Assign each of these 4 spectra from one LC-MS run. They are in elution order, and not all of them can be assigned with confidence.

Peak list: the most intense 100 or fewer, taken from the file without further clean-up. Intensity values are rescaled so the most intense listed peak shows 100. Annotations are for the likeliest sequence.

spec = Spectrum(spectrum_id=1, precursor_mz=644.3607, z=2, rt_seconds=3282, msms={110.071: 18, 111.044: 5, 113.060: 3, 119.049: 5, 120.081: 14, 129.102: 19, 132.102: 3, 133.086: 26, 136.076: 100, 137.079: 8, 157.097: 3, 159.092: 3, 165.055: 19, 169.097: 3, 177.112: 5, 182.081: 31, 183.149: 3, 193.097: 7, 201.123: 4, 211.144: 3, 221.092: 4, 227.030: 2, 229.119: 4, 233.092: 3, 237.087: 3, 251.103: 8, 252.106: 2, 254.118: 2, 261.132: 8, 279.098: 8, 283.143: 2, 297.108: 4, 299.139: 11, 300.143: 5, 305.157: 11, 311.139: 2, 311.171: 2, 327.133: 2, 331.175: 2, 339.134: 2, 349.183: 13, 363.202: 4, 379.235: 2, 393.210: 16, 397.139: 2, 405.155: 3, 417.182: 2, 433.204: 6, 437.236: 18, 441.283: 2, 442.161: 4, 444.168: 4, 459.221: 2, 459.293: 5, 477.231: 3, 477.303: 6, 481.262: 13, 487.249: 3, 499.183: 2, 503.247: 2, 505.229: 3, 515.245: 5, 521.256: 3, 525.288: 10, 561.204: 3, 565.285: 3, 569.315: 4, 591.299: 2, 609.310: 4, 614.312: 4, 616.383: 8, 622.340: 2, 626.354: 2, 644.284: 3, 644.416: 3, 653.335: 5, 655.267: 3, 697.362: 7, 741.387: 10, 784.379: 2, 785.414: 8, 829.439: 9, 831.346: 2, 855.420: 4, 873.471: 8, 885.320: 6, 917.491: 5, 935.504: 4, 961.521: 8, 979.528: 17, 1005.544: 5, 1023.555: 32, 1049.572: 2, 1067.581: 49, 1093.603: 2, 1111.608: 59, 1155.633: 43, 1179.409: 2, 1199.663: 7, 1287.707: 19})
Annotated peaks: -
Likeliest peptide: no reliable match

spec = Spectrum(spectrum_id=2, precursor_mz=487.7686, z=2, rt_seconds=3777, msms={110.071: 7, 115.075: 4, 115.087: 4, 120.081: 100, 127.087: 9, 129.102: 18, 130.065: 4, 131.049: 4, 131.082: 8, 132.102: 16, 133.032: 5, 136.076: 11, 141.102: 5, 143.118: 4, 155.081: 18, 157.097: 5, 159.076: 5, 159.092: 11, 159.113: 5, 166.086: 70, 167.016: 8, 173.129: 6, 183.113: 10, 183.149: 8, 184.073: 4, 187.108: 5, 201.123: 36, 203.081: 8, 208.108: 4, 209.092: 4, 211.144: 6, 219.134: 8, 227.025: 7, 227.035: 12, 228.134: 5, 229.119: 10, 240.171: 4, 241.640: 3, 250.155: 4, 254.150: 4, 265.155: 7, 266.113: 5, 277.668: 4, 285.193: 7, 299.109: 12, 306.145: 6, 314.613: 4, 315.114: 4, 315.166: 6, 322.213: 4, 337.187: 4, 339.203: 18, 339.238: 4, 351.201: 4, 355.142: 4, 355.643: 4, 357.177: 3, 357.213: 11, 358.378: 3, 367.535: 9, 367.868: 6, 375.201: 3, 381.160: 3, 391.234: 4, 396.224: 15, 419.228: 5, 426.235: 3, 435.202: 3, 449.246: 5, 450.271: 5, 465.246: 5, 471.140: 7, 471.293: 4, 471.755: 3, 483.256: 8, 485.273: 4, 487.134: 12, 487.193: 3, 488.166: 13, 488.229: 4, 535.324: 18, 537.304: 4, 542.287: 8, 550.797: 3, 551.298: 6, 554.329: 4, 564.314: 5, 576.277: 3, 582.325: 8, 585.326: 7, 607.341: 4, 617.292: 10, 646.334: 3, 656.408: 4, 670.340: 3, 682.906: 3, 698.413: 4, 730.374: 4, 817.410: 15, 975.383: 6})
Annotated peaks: {"120.081": "immonium F", "127.087": "a2", "155.081": "b2", "166.086": "y1", "240.171": "a3", "250.155": "b3-H2O", "265.155": "y2", "315.166": "internal QSV", "339.203": "internal PLQ", "375.201": "y3-H2O", "396.224": "b4", "426.235": "internal PLQS", "465.246": "b5-H2O", "483.256": "b5", "554.329": "a6", "564.314": "b6-H2O", "582.325": "b6"}
Likeliest peptide: GPLQSVQVF
Posterior probability: 95%
Mods: none | Elemental formula: C45H71N11O13 | Matched intensity: 35%

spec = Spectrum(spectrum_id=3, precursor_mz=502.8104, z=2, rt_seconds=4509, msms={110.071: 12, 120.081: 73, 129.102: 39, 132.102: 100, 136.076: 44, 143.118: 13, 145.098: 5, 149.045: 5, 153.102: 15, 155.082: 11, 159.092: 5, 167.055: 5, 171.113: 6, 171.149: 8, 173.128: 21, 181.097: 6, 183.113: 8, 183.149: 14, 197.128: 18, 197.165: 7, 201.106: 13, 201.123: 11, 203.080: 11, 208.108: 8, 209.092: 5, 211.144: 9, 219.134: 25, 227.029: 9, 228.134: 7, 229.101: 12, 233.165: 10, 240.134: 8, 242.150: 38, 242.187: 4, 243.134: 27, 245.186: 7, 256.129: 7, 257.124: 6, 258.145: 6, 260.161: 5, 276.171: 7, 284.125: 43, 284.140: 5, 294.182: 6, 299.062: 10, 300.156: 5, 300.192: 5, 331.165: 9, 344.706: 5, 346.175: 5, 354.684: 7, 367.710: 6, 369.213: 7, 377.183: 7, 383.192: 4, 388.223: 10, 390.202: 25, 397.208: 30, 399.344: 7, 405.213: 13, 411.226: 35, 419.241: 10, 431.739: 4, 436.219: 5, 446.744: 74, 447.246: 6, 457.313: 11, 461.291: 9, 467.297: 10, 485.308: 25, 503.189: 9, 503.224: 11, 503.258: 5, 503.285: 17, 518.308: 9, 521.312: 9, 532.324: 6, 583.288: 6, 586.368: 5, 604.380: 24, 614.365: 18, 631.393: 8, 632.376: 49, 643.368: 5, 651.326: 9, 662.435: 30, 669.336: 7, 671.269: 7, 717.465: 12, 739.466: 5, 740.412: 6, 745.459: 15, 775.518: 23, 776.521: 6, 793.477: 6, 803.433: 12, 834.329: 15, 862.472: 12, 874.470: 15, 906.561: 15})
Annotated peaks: {"120.081": "immonium F", "132.102": "y1", "211.144": "b2-NH3", "240.134": "internal GSI-H2O", "242.150": "y2-H2O", "243.134": "y2-NH3", "258.145": "internal GSI", "260.161": "y2", "405.213": "internal GSIF", "457.313": "a5", "467.297": "b5-H2O", "485.308": "b5", "604.380": "a6", "614.365": "b6-H2O", "632.376": "b6", "717.465": "a7", "745.459": "b7"}
Likeliest peptide: KVGSIFLQL
Posterior probability: 90%
Mods: none | Elemental formula: C48H81N11O12 | Matched intensity: 31%

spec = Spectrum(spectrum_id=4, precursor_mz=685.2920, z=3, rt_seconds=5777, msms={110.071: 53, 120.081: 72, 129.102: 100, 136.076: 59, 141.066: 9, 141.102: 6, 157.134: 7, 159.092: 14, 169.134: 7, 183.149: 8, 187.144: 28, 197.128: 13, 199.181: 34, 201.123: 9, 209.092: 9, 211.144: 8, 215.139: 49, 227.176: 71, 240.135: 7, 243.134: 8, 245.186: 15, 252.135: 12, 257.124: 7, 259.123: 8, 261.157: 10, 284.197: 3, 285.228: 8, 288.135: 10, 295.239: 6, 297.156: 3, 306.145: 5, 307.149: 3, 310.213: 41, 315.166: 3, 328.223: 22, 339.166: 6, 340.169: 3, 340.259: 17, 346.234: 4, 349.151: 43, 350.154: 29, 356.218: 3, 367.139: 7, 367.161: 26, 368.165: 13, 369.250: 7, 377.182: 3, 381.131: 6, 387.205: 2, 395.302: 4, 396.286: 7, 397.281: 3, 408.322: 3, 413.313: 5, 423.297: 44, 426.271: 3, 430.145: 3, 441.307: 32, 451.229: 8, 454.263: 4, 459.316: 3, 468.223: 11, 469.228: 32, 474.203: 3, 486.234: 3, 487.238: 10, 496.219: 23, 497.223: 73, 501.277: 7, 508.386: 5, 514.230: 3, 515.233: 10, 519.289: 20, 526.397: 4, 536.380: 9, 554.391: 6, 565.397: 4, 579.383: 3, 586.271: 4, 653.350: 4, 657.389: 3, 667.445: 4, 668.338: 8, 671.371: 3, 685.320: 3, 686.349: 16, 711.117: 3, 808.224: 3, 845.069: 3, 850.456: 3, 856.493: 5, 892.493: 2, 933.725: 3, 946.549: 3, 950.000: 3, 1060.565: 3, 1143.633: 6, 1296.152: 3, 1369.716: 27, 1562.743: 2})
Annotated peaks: -
Likeliest peptide: no confident match

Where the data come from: organism=Homo sapiens. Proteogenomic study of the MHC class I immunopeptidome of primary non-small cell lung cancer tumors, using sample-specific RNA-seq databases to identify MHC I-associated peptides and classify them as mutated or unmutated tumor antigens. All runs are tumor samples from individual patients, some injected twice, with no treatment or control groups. Experimental condition: material: lung tumor tissue; clinical group: non-small cell lung carcinoma; extract: MHC class I immunoprecipitation (W6/32), eluted peptides. Enzyme field: none; sample not digested. Measured on orbitrap.